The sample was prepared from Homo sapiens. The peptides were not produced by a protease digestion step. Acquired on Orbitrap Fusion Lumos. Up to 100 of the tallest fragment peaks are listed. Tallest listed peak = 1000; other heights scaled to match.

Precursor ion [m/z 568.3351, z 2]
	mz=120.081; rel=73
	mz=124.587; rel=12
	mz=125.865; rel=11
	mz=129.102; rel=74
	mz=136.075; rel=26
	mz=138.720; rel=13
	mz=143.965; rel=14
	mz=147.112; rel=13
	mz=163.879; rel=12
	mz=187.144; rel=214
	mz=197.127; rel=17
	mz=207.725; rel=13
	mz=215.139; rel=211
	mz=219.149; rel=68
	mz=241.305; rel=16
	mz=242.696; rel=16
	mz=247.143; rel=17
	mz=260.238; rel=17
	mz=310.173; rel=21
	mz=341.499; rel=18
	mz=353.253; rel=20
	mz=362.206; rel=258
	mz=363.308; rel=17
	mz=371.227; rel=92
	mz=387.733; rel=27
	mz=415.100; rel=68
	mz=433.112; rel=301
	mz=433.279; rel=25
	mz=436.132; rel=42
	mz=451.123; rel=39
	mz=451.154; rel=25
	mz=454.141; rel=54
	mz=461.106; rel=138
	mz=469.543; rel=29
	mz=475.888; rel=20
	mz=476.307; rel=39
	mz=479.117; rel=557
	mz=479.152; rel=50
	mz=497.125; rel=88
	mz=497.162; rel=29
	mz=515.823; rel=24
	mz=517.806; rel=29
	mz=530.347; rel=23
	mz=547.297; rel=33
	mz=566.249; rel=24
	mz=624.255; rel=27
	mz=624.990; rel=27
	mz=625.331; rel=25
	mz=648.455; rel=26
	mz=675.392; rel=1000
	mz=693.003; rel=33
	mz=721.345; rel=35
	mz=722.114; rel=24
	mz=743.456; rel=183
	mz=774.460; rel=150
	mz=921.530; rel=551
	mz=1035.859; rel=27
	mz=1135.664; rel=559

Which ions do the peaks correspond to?
147.112 y1+, 675.392 y5+, 774.460 y6+, 387.733 y6++, 921.530 y7+, 517.806 y8++, 215.139 b2+, 362.206 b3+, 129.102 y1-H2O+, 197.127 b2-H2O+, 187.144 a2+, 1135.664 parent+, 219.149 internal-FV-CO, 247.143 internal-FV, 120.081 immonium F

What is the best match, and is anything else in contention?
TLFVPFRQK (0.99)

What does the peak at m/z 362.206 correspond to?
That peak, m/z 362.206, is b3+: the first 3 residues (TLF), charge 1+.